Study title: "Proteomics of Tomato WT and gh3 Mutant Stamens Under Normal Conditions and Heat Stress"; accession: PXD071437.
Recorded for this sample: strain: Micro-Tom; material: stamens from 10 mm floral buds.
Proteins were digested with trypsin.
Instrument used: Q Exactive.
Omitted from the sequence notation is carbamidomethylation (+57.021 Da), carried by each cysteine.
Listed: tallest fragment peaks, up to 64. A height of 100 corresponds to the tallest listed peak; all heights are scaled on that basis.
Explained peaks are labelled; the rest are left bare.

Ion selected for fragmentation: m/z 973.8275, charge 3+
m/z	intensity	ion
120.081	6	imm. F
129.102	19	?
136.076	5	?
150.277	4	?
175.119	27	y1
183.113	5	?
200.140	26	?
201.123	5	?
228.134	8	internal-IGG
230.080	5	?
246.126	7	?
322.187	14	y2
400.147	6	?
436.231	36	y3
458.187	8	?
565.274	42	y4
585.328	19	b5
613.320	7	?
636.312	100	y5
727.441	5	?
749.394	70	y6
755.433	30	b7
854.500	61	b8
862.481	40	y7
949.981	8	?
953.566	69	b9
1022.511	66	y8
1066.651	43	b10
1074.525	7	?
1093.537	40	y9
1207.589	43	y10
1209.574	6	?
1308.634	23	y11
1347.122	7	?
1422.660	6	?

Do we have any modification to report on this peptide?
The answer is no.

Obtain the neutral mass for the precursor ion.
2918.461 Da, which is the difference m/z − 1.00728 multiplied by 3.

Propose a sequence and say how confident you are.
KLDLDGLVVIGGDDSNTNACLLAENFR
ID confidence: 90%

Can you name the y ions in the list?
y1, y2, y3, y4, y5, y6, y7, y8, y9, y10 and y11.

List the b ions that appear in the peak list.
b5, b7, b8, b9 and b10.

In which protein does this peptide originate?
Pyrophosphate--fructose 6-phosphate 1-phosphotransferase subunit beta (PFP-BETA, A0A3Q7F639), residues 189 to 215.

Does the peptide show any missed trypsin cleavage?
1: after K1.